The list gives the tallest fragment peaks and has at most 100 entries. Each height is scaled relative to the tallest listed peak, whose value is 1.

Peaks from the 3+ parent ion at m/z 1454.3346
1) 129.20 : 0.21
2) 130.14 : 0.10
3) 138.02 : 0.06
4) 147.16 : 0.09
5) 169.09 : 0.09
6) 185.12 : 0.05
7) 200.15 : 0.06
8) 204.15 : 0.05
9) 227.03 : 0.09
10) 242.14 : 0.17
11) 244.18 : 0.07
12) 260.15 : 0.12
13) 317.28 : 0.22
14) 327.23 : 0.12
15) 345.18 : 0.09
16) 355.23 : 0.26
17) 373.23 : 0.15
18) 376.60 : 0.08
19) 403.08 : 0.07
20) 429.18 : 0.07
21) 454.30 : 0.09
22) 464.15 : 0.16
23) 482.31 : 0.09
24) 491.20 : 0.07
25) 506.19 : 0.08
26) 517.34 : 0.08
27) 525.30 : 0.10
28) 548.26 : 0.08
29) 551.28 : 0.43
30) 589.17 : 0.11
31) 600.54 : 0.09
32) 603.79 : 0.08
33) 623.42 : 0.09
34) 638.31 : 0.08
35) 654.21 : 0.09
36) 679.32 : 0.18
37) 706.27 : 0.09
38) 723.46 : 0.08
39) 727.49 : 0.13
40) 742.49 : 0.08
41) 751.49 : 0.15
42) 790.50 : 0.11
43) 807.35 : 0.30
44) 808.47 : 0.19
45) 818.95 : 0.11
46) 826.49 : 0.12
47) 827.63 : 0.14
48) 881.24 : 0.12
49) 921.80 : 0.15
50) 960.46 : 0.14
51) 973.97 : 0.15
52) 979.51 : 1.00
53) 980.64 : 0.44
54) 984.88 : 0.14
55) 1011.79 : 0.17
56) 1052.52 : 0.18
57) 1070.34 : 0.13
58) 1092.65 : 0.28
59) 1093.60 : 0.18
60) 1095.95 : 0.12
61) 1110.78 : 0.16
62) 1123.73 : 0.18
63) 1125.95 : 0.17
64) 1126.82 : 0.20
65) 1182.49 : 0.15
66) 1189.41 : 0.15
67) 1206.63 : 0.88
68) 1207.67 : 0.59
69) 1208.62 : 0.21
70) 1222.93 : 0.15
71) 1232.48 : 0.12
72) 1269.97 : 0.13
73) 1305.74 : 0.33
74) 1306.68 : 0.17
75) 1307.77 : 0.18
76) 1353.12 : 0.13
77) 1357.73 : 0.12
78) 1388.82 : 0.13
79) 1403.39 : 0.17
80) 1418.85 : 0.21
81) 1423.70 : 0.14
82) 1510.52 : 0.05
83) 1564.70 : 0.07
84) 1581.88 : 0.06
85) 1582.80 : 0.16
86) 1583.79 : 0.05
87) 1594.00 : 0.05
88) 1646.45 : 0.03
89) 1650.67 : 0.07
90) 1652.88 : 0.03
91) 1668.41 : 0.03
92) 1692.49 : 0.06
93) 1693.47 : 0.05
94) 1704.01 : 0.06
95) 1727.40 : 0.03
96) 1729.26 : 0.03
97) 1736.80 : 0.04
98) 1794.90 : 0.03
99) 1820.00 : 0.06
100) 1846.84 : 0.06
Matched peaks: 979.51 (y9), 1206.63 (y11), 1207.67 (y11 iso1), 980.64 (y9 iso1), 551.28 (y5), 1305.74 (y12), 807.35 (y7), 1092.65 (y10), 355.23 (b4-H2O), 317.28 (y3), 129.20 (y1-H2O), 679.32 (y6), 1052.52 (b19++), 1123.73 (b11), 1093.60 (y10 iso1), 1306.68 (y12 iso1), 242.14 (b3-H2O or y2-H2O), 1582.80 (b15), 373.23 (b4), 727.49 (b7), 826.49 (b8), 260.15 (b3 or y2), 1095.95 (b20++), 790.50 (y7-NH3), 147.16 (y1), 603.79 (y11++), 1581.88 (y14), 1583.79 (b15 iso1)
Rank 1: TASIKPEVALLDTQDMENM(+15.99)SDDDGWEFVNLGDQQSFGIK with an M+1 precursor (0.90)
Modifications: oxidation on M19
Calculated mass: 4358.9835 Da
Intensity explained: 50%
Cleavages seen: 17 of 38
Protein match: Importin-5 (IPO5, O00410)
Taxon: Homo sapiens
Residues the ladder does not order: T1-I4, K5-E7, A9-L11, D12-D15, M16-M19, D21-W25, E26-F27, G31-D32, S35-F36, G37-I38

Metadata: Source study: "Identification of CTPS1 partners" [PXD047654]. Biological source: Homo sapiens. Protein digestion was performed with trypsin. Spectra from Orbitrap Fusion, fragmentation method HCD. Expect fragment mass errors of up to 0.5 m/z.